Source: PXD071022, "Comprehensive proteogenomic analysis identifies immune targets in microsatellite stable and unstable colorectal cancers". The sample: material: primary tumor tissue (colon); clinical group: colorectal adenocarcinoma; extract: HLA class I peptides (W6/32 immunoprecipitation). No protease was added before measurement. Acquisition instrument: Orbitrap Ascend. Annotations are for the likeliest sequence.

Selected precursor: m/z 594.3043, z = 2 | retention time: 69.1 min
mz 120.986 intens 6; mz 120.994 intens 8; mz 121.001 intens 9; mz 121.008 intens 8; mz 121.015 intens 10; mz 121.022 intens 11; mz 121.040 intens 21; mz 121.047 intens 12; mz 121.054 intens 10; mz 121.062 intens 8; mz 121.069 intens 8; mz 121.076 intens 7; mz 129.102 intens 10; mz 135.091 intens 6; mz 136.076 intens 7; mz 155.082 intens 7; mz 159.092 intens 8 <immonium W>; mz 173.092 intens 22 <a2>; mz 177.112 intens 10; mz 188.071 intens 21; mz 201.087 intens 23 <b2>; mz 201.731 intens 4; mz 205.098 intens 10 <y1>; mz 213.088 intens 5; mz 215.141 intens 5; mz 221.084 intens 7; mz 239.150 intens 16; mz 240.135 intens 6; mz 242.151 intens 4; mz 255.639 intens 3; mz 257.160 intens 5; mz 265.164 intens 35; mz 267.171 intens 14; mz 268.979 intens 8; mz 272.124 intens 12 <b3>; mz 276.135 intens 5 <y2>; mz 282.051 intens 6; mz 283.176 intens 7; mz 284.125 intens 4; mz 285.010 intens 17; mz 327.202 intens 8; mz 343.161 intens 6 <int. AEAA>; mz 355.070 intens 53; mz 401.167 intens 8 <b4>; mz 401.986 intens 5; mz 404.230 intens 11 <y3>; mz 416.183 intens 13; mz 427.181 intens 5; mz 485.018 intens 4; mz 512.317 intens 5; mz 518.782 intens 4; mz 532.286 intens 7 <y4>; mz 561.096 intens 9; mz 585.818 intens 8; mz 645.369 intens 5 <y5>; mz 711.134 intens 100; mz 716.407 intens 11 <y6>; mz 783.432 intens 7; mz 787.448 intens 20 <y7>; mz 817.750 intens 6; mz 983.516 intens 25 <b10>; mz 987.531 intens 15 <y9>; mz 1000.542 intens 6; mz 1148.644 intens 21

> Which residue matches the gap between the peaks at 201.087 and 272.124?
Between the peaks lies a gap of 71.037, matching alanine (A), for which the residue mass is 71.037.

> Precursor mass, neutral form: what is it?
It comes to 1186.594 Da, via (m/z − 1.00728) × 2.

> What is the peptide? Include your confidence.
  AEAEAALQKAW: 0.99

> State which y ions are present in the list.
y1, y2, y3, y4, y5, y6, y7 and y9.

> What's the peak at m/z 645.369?
m/z 645.369 represents y5, namely the last 5 residues (LQKAW), charge 1+.

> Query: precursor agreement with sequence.
Theoretical m/z = 594.3064, thus error = -3.5 ppm.

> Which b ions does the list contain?
b2, b3, b4 and b10.